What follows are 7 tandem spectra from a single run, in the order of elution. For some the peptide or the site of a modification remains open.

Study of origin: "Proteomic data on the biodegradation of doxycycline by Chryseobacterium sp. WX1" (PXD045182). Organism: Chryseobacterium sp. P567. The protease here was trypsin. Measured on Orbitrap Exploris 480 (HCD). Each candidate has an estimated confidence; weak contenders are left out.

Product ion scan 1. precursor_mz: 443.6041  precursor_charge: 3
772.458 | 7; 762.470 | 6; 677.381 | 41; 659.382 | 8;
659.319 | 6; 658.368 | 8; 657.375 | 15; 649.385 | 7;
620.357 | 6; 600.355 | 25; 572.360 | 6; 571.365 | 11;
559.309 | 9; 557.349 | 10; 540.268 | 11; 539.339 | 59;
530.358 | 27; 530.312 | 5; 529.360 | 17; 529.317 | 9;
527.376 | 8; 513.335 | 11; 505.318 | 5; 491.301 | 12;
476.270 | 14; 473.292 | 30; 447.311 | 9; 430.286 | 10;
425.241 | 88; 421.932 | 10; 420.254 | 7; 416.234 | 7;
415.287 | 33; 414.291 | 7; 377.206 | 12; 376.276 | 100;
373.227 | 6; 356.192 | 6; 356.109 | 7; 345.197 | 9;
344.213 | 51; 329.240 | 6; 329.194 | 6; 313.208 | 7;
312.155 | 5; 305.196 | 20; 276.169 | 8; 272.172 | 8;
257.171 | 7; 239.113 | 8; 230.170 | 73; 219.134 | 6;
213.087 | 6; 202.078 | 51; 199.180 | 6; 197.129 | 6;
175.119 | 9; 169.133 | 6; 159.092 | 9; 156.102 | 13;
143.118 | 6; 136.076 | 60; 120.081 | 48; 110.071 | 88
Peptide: K[+229.1629]DFGIYK[+229.1629] (0.70)
Explained peaks:
376.28: y1 +K[+229.1629]
539.34: y2 +Y
473.29: b2 +K[+229.1629]D
620.36: b3 +F
677.38: b4 +G
772.46: b5-H2O
649.39: a4
120.08: imm F
136.08: imm Y
230.17: whole tag

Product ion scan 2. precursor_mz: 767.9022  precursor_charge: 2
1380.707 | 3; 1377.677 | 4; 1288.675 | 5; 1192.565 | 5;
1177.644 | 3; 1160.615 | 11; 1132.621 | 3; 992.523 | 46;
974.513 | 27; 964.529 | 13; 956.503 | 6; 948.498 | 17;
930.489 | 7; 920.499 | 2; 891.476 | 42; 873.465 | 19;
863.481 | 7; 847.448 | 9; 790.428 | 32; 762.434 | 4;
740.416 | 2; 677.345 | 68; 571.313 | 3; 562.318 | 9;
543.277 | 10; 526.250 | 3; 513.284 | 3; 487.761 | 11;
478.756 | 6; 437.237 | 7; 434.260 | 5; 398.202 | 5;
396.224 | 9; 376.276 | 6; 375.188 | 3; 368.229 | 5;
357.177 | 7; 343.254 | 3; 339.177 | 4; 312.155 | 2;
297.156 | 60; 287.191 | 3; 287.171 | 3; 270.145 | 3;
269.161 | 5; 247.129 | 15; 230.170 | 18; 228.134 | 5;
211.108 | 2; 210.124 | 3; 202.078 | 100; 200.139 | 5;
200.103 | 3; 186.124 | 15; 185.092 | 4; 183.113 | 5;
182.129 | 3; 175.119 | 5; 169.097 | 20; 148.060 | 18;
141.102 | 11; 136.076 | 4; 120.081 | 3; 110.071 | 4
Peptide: [+229.1629]-GFQDLTTPAQVE (0.99)
Intensity explained: 65%; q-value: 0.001
Explained peaks:
148.06: y1 +E
247.13: y2 +V
375.19: y3 +Q
543.28: y5 +PA
287.19: b1 +[+229.1629]-G
434.26: b2 +F
562.32: b3 +Q
677.35: b4 +D
790.43: b5 +L
891.48: b6 +T
992.52: b7 +T
1160.62: b9 +PA
1288.68: b10 +Q
357.18: y3-H2O
526.25: y5-NH3
873.47: b6-H2O
974.51: b7-H2O
762.43: a5
863.48: a6
964.53: a7
1132.62: a9
141.10: int. PA-CO
169.10: int. PA
200.10: int. AQ
200.14: int. QV-CO
228.13: int. QV
270.15: int. TPA
297.16: int. PAQ
396.22: int. PAQV
398.20: int. TPAQ
120.08: imm F
230.17: whole tag

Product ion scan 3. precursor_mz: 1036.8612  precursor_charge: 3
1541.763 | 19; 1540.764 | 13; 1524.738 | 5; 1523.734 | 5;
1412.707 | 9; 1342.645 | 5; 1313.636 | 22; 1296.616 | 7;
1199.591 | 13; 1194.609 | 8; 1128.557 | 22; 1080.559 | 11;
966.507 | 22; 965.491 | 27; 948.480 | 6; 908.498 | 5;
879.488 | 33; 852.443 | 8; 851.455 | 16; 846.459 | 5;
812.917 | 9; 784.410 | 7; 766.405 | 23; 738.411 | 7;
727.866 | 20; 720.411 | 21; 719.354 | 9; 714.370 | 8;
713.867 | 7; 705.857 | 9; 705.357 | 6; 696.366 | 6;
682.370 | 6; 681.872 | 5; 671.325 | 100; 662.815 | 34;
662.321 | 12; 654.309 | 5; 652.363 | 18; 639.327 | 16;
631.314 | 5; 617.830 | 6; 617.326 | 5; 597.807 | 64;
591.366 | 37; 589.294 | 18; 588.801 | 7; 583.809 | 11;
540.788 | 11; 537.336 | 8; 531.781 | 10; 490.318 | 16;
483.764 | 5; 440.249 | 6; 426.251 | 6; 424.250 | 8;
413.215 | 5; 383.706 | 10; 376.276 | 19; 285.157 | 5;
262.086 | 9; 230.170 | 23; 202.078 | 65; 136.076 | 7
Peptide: [+229.1629]-GHLDNISNNM[+15.9949]LIGAVNAYNMETNK[+229.1629] with an M+1 precursor (0.99)
Intensity explained: 77%; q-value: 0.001
Explained peaks:
376.28: y1 +K[+229.1629]
490.32: y2 +N
591.37: y3 +T
720.41: y4 +E
851.46: y5 +M
965.49: y6 +N
1128.56: y7 +Y
1199.59: y8 +A
1313.64: y9 +N
1412.71: y10 +V
1540.76: y12 +GA
424.25: b2 +[+229.1629]-GH
537.34: b3 +L
652.36: b4 +D
766.41: b5 +N
383.71: b5++
879.49: b6 +I
440.25: b6++
483.76: b7++ +S
1080.56: b8 +N
540.79: b8++
1194.61: b9 +N
597.81: b9++
671.33: b10++ +M[+15.9949]
727.87: b11++ +L
784.41: b12++ +I
812.92: b13++ +G
1296.62: y9-NH3
1523.73: y12-NH3
531.78: b8-H2O++
588.80: b9-H2O++
589.29: b9-NH3++
662.32: b10-H2O++
662.82: b10-NH3++
719.35: b11-NH3++
738.41: a5
262.09: int. NM[+15.9949]
285.16: int. AVN
136.08: imm Y
230.17: whole tag
1524.74: y12-NH3 iso1
1541.76: y12 iso1

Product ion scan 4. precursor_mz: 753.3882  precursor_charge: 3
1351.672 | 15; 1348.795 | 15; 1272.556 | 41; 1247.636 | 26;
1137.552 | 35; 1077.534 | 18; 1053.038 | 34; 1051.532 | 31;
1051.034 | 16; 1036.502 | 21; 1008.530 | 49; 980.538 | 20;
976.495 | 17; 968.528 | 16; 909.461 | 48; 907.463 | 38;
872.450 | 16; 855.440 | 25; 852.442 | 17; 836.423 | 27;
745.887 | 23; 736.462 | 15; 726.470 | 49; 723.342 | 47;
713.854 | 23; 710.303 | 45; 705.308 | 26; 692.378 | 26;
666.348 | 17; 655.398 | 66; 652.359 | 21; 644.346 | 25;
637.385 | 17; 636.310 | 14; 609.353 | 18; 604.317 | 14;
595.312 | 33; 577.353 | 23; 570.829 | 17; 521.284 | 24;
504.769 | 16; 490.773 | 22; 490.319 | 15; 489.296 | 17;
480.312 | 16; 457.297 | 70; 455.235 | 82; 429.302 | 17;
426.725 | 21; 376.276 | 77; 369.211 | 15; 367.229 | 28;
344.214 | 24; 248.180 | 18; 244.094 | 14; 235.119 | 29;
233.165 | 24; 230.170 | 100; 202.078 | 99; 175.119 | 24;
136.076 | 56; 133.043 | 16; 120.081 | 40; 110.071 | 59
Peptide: [+229.1629]-HIEQDGVITEALSN[+0.9840]AQFR (0.95)
Intensity explained: 39%; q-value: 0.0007
Explained peaks:
175.12: y1 +R
521.28: y4 +AQF
636.31: y5 +N[+0.9840]
723.34: y6 +S
836.42: y7 +L
907.46: y8 +A
1036.50: y9 +E
1137.55: y10 +T
367.23: b1 +[+229.1629]-H
480.31: b2 +I
609.35: b3 +E
369.21: b4++ +Q
852.44: b5 +D
426.73: b5++
909.46: b6 +G
455.24: b6++
1008.53: b7 +V
504.77: b7++
666.35: y12-H2O++
980.54: a7
110.07: imm H
120.08: imm F
230.17: whole tag

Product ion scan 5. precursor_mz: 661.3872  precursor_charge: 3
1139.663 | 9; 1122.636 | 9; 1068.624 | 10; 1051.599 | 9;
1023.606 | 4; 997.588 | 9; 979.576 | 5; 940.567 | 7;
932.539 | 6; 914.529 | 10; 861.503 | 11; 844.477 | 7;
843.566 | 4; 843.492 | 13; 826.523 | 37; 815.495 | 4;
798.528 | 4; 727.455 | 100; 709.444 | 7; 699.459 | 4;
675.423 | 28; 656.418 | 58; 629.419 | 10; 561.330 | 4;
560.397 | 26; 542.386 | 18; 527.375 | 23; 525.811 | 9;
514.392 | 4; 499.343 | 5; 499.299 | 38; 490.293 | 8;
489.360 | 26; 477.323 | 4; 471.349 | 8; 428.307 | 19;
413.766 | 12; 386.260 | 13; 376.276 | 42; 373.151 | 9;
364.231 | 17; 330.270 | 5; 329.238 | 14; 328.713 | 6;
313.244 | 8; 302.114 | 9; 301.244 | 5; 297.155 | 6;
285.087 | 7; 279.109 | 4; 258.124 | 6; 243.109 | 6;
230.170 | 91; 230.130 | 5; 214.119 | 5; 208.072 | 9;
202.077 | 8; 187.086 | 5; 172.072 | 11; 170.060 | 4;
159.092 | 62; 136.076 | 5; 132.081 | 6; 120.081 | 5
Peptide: no reliable match

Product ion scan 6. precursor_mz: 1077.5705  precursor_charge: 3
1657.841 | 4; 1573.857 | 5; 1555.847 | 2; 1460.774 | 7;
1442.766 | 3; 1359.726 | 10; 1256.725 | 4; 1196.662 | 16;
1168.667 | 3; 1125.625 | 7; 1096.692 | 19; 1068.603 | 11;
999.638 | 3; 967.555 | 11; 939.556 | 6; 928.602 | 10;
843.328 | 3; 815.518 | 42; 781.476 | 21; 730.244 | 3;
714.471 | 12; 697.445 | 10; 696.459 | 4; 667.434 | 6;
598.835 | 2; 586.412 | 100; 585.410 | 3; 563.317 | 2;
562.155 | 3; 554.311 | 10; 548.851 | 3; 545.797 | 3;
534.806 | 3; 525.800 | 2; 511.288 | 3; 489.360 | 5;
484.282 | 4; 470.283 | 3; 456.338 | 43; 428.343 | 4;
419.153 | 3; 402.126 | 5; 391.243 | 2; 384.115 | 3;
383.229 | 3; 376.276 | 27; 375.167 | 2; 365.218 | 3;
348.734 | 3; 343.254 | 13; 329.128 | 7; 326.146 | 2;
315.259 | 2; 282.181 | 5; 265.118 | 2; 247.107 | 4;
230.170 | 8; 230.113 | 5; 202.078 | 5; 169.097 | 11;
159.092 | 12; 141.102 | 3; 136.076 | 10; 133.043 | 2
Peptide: [+229.1629]-LIPNNWTGAYTLN[+0.9840]GGGDC[+57.0215]PAITQPIK[+229.1629] (0.90)
Intensity explained: 88%
Explained peaks:
376.28: y1 +K[+229.1629]
489.36: y2 +I
586.41: y3 +P
714.47: y4 +Q
815.52: y5 +T
928.60: y6 +I
999.64: y7 +A
1096.69: y8 +P
548.85: y8++
1256.73: y9 +C[+57.0215]
1657.84: y14
343.25: b1 +[+229.1629]-L
456.34: b2 +I
667.43: b4 +PN
781.48: b5 +N
967.56: b6 +W
1068.60: b7 +T
1125.63: b8 +G
1196.66: b9 +A
1359.73: b10 +Y
1460.77: b11 +T
1573.86: b12 +L
696.46: y4-H2O
697.45: y4-NH3
1442.77: b11-H2O
1555.85: b12-H2O
315.26: a1
428.34: a2
939.56: a6
1168.67: a9
141.10: int. PA-CO
169.10: int. PA
230.11: int. TQ
247.11: int. YT-H2O
265.12: int. YT
282.18: int. PAI
326.15: int. PNN
329.13: int. C[+57.0215]PA
383.23: int. PAIT
511.29: int. PAITQ
133.04: imm C(cam)
136.08: imm Y
159.09: imm W
230.17: whole tag

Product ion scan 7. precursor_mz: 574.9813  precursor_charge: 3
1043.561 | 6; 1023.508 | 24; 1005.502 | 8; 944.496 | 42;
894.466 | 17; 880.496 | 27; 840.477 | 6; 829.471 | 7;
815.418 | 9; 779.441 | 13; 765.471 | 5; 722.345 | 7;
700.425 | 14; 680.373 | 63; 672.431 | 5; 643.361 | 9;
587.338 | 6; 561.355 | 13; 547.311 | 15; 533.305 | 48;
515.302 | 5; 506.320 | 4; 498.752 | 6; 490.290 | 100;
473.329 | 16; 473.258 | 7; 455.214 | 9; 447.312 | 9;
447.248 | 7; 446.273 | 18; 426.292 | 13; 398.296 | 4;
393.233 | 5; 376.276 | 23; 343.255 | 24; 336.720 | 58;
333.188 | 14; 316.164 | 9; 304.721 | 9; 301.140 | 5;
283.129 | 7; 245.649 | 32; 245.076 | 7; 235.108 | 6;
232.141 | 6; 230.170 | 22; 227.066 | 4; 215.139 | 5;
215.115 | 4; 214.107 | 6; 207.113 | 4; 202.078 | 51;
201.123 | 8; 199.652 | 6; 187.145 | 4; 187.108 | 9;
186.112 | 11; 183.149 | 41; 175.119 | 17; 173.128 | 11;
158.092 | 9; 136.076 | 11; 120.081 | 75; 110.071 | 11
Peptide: [+229.1629]-LM[+15.9949]PIEDVFSITGR (0.99)
Intensity explained: 62%; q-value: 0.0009
Explained peaks:
175.12: y1 +R
232.14: y2 +G
333.19: y3 +T
446.27: y4 +I
533.31: y5 +S
680.37: y6 +F
779.44: y7 +V
894.47: y8 +D
1023.51: y9 +E
343.26: b1 +[+229.1629]-L
490.29: b2 +M[+15.9949]
587.34: b3 +P
700.43: b4 +I
829.47: b5 +E
944.50: b6 +D
1043.56: b7 +V
158.09: y1-NH3
215.12: y2-NH3
316.16: y3-NH3
1005.50: y9-H2O
426.29: b2-CH4SO
765.47: b5-CH4SO
880.50: b6-CH4SO
672.43: a4
173.13: int. SI-CO
187.15: int. IT-CO
201.12: int. SI
207.11: int. FS-CO
215.14: int. IT
227.07: int. ED-H2O
235.11: int. FS
245.08: int. ED
455.21: int. PIED
120.08: imm F
230.17: whole tag